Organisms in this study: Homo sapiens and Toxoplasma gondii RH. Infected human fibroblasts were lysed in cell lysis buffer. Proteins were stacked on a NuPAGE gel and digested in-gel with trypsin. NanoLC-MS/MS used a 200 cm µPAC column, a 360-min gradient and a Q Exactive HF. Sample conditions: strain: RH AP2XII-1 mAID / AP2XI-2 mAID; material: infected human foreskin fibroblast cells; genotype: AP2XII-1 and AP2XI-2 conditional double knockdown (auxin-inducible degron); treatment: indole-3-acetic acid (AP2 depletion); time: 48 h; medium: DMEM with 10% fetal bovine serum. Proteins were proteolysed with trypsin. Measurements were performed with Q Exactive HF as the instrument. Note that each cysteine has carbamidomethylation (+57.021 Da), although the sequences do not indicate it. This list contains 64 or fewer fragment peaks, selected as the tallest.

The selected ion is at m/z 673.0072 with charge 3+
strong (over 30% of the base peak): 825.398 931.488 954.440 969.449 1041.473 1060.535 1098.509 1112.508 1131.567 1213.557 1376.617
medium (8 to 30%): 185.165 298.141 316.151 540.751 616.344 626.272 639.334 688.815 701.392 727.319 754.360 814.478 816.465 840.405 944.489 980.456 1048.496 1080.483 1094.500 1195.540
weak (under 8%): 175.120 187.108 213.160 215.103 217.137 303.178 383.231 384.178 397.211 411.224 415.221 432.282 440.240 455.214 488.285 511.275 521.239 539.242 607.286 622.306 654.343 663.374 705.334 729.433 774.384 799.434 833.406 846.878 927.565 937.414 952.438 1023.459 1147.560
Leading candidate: VILDSIYTASEADQAHQR
Estimated confidence: 99%
Modifications: none; Chemical formula: C86H137N25O31; Calculated mass: 2015.9912 Da; Error: +4.2 ppm; Explained intensity: 52%; Cleavages seen: 13 of 17; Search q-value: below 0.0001; Neutral mass: 2016.000 Da; Residues whose order the peaks leave open: V1-I2, L3-I6
Matched peaks:
175.120 → y1
185.165 → a2
213.160 → b2
298.141 → LDS-H2O internal
303.178 → y2
316.151 → LDS internal
440.240 → y3
511.275 → y4
521.239 → y9²⁺
607.286 → y11²⁺
622.306 → y5-NH3
639.334 → y5
688.815 → y12²⁺
754.360 → y6
825.398 → y7
937.414 → y8-NH3
954.440 → y8
1023.459 → y9-H2O
1041.473 → y9
1094.500 → y10-H2O
1112.508 → y10
1195.540 → y11-H2O
1213.557 → y11
1376.617 → y12